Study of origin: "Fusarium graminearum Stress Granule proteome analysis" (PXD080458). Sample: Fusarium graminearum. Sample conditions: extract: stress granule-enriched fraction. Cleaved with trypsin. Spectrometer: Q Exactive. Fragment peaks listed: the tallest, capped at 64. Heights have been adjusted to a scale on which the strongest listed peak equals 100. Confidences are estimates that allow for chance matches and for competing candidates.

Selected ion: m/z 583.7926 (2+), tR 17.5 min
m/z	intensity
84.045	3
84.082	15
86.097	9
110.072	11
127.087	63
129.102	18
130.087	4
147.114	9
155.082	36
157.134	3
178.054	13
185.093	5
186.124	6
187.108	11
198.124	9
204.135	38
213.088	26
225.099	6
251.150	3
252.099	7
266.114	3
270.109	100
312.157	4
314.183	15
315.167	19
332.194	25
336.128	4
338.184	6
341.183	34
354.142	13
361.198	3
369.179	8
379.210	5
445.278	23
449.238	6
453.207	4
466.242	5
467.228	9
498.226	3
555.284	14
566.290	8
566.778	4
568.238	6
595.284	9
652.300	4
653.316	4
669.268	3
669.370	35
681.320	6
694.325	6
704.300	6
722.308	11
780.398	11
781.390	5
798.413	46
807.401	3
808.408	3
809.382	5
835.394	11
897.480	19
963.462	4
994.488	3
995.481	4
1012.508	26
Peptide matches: {"GPDVESHIQGK": "99%"}
Elemental formula: C49H79N15O18
Precursor mass error: -1.8 ppm
Share of listed intensity explained: 88%
Cleavages seen: 9 of 10
Protein: AB hydrolase-1 domain-containing protein (FUG_LOCUS103955, A0A2H3FI18)
Organism: Gibberella zeae
Peak identities:
84.045	3	immonium E-H2O
84.082	15	immonium K-NH3
86.097	9	immonium L/I
110.072	11	immonium H
127.087	63	a2
129.102	18	y1-H2O
130.087	4	y1-NH3
147.114	9	y1
155.082	36	b2
157.134	3	n/a
178.054	13	n/a
185.093	5	int(PD-CO)
186.124	6	y2-H2O
187.108	11	y2-NH3
198.124	9	n/a
204.135	38	y2
213.088	26	int(PD)
225.099	6	int(SH)
251.150	3	int(HI)
252.099	7	b3-H2O
266.114	3	n/a
270.109	100	b3
312.157	4	int(PDV)
314.183	15	y3-H2O
315.167	19	y3-NH3
332.194	25	y3
336.128	4	n/a
338.184	6	int(SHI)
341.183	34	a4
354.142	13	int(ESH)
361.198	3	n/a
369.179	8	b4
379.210	5	int(HIQ)
445.278	23	y4
449.238	6	n/a
453.207	4	int(VESH)
466.242	5	int(SHIQ)
467.228	9	int(ESHI)
498.226	3	b5
555.284	14	y10^2
566.290	8	n/a
566.778	4	n/a
568.238	6	n/a
595.284	9	n/a
652.300	4	n/a
653.316	4	n/a
669.268	3	n/a
669.370	35	y6
681.320	6	n/a
694.325	6	n/a
704.300	6	b7-H2O
722.308	11	b7
780.398	11	y7-H2O
781.390	5	y7-NH3
798.413	46	y7
807.401	3	a8
808.408	3	n/a
809.382	5	n/a
835.394	11	b8
897.480	19	y8
963.462	4	b9
994.488	3	n/a
995.481	4	y9-NH3
1012.508	26	y9